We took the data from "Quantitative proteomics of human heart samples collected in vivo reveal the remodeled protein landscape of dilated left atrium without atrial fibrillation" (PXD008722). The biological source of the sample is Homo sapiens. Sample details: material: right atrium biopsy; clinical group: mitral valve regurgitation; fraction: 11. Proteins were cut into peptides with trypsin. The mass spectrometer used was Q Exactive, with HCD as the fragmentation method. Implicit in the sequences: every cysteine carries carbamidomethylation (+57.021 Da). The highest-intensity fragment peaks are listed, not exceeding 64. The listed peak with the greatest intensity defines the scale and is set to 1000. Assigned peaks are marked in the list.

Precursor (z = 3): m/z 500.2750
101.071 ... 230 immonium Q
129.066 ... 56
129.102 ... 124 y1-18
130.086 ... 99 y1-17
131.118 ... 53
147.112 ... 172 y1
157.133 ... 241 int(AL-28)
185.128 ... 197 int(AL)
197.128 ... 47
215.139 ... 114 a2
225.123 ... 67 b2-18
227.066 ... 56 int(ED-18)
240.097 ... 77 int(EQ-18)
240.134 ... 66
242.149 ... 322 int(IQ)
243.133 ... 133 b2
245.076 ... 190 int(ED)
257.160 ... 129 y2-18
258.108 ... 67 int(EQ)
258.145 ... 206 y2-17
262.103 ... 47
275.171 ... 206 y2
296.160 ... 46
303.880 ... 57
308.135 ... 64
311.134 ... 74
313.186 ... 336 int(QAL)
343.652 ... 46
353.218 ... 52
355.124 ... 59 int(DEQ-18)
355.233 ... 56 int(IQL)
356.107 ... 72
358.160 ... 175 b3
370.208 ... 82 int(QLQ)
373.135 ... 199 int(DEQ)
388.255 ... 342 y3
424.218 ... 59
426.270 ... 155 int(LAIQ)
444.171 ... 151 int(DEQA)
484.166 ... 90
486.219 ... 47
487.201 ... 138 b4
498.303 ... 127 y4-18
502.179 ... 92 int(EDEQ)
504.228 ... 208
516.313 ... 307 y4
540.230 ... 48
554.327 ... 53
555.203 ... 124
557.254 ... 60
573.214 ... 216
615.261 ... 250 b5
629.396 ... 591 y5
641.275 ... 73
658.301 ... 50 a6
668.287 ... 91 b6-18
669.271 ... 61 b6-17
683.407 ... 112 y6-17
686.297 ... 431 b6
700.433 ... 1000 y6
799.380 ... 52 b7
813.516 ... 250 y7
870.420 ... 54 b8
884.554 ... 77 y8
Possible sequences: {"IEDEQALAIQLQK": 0.99}
Calculated monoisotopic mass: 1497.8039 Da
Precursor error: -0.5 ppm
Matched intensity: 83%
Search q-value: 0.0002
Protein match: Myosin-4 (MYH4, Q9Y623)
Position in protein: 1098-1110
Neutral mass: 1497.803 Da